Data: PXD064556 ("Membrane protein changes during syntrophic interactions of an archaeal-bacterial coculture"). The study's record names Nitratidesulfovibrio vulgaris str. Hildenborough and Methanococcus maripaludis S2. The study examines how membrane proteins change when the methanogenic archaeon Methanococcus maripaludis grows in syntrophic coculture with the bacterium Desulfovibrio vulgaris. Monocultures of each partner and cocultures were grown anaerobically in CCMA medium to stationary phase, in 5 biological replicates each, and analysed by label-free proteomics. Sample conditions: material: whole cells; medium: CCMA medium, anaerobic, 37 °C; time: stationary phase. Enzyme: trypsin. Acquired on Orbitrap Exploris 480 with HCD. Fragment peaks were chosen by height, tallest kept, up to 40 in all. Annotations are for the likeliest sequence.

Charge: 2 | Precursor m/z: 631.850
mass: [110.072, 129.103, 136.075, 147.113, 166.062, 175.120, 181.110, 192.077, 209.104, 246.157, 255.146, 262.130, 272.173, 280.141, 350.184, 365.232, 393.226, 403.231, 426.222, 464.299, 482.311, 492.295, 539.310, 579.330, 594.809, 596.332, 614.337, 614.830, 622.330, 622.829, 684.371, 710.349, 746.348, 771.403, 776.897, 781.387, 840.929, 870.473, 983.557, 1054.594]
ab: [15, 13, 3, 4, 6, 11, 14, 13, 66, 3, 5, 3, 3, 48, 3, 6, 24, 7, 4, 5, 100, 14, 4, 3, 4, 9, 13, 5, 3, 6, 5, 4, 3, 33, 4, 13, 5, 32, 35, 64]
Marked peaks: 110.072 imm(H); 175.120 y1; 181.110 a2; 209.104 b2; 255.146 y2-NH3; 262.130 b3-H2O; 272.173 y2; 280.141 b3; 365.232 a4; 393.226 b4; 464.299 y4-H2O; 482.311 y4; 492.295 b5; 579.330 b6; 596.332 y11++; 684.371 y6; 771.403 y7; 781.387 b8; 870.473 y8; 983.557 y9; 1054.594 y10
Best hit: AHALVSSDPLPR
Estimated confidence: 99%
PTMs: none
Calculated mass: 1261.6779 Da
Explained intensity: 83%
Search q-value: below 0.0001
Protein: Amino acid ABC transporter, periplasmic amino acid-binding protein (DVU_0675, Q72EA3)
Residues: 193-204
Organism: Nitratidesulfovibrio vulgaris